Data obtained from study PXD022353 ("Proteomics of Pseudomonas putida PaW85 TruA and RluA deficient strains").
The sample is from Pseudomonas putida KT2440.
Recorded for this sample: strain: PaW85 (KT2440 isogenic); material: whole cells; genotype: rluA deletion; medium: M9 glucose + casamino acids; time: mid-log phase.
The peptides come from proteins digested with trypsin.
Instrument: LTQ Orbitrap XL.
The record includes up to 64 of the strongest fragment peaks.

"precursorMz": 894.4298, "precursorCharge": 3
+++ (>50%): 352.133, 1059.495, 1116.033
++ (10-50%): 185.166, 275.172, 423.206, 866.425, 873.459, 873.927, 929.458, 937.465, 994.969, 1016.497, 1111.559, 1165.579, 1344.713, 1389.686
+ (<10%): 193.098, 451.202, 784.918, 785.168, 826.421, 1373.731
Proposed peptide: MGYVLEDQGWEMGDIQAIRVDGAK
Conf.: probable, 90%
Elemental formula: C116H181N31O38S2
Precursor error: +1.9 ppm
Backbone bonds with an ion: 7 of 23
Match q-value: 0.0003
Taxon: Pseudomonas putida
Observed mass: 2680.268 Da
Interpreted peaks: y3 at 275.172, b3 at 352.133, a4 at 423.206, b4 at 451.202, y17^2+ at 937.465, y18^2+ at 994.969, y19^2+ at 1059.495, y20^2+ at 1116.033, y21^2+ at 1165.579, y13 at 1373.731